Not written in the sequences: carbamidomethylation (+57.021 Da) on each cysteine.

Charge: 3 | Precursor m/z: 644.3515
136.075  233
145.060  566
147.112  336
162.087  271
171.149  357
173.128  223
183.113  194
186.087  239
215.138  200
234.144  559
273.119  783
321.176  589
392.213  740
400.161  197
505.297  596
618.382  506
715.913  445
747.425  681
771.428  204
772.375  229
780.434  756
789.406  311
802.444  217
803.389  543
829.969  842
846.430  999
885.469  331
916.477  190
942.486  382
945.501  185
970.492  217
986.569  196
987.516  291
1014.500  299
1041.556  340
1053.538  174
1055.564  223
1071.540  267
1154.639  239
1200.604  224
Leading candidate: SGQVELRAETIEIIASSK - 99%
Elemental formula: C82H143N23O30
Theoretical neutral mass: 1930.0371 Da
Bonds covered: 13 of 17
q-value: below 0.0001
Protein: Aspartate--tRNA(Asp/Asn) ligase (aspS1, Q8DSG3)
Taxon: Streptococcus mutans
Residues whose order the peaks leave open: S1-G2, L6-E9
Peak assignments: b2+ (145.060), y1+ (147.112), int. GQ (186.087), int. TI (215.138), y2+ (234.144), b3+ (273.119), y3+ (321.176), y4+ (392.213), y5+ (505.297), y6+ (618.382), y13++ (715.913), y7+ (747.425), y14-H2O++ (771.428), y14++ (780.434), y15++ (829.969), b9+ (970.492), b10-H2O+ (1053.538), b10+ (1071.540)
Probable second peptide in the scan: DFKPDTVIAVGGGSALDAAK/3 at m/z 644.68, with y9+ (789.406), b7+ (803.389), y10+ (846.430), b8+ (916.477), y11+ (945.501), b9+ (987.516)

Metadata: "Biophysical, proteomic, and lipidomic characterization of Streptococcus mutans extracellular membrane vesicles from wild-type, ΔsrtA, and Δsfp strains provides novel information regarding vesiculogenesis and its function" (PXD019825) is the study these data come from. Species sampled: Streptococcus mutans serotype C. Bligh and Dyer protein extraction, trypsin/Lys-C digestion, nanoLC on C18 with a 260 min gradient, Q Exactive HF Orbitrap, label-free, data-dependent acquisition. Recorded for this sample: material: cytoplasmic membrane; medium: Terleckyj defined medium; genotype: wild type. Proteolytic enzyme: trypsin. MS instrument: Q Exactive HF.